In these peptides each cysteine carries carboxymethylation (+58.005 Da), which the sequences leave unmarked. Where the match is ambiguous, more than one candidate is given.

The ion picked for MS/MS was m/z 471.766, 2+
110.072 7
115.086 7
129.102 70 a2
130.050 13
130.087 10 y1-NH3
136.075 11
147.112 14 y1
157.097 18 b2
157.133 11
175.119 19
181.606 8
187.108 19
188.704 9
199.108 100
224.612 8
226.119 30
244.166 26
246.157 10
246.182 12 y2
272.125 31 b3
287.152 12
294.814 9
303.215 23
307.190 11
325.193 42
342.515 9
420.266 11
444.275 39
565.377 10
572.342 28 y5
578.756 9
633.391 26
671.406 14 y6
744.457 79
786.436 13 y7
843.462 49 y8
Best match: VGDVTPQVK, 0.99
Formula: C41H71N11O14; Calculated monoisotopic mass: 941.5182 Da; Backbone bonds with an ion: 6 of 8; From protein: Treacle protein (TCOF1, Q13428); Protein positions: 245-253; Stretches of unproven order: T5-Q7

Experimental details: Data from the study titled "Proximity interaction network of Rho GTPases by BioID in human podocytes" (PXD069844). Derived from Homo sapiens. Sample details: material: immortalized podocytes, streptavidin pulldown. The peptides result from digestion with trypsin. Instrument = Orbitrap Fusion.